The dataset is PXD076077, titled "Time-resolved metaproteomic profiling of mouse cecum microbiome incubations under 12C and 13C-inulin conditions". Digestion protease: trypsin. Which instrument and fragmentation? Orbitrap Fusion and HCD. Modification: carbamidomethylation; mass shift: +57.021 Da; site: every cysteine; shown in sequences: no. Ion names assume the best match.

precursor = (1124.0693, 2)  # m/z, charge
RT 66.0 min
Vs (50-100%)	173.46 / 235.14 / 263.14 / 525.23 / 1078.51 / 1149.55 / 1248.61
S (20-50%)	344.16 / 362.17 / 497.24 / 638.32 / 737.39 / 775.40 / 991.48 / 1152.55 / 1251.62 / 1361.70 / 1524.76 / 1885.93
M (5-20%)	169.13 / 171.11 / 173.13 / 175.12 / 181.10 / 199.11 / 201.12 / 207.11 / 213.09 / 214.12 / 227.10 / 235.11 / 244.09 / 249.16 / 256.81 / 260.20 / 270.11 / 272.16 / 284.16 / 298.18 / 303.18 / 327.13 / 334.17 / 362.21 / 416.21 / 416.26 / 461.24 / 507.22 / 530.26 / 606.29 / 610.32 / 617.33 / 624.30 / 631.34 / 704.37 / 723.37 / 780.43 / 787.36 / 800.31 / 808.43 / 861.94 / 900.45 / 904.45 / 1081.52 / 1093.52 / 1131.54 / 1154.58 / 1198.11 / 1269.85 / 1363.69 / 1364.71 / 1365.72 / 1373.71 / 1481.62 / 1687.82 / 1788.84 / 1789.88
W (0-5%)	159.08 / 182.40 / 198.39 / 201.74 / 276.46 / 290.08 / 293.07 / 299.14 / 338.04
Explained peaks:
y(1) +R: 175.12
y(2) +Q: 303.18
y(3) +L: 416.26
y(5) +SN: 617.33
y(6) +S: 704.37
y(7) +A: 775.40
y(8) +E: 904.45
y(9) +S: 991.48
y(10) +S: 1078.51
y(11) +A: 1149.55
y(12) +V: 1248.61
y(13) +I: 1361.70
y(14) +Y: 1524.76
y(15) +Y: 1687.82
y(17) +PT: 1885.93
b(2) +YV: 263.14
b(3) +V: 362.21
b(6) +PTY: 723.37
y(11)-H2O: 1131.54
a(2): 235.14
int. AS: 159.08
int. VA: 171.11
int. PT-H2O: 181.10
int. PT: 199.11
int. VPT: 298.18
int. YY-CO: 299.14
int. YY: 327.13
int. PTY-H2O: 344.16
int. PTY: 362.17
int. VPTY: 461.24
int. PTYY: 525.23
int. PTYYI: 638.32
int. PTYYIV: 737.39
Suggested sequence: YVVPTYYIVASSEASSNLQR
Estimated confidence: 0.99
Modified residues: none
Theoretical neutral mass: 2246.1219 Da
Precursor mass error: +0.9 ppm
Explained intensity: 65%
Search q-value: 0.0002
Measured neutral mass: 2246.124 Da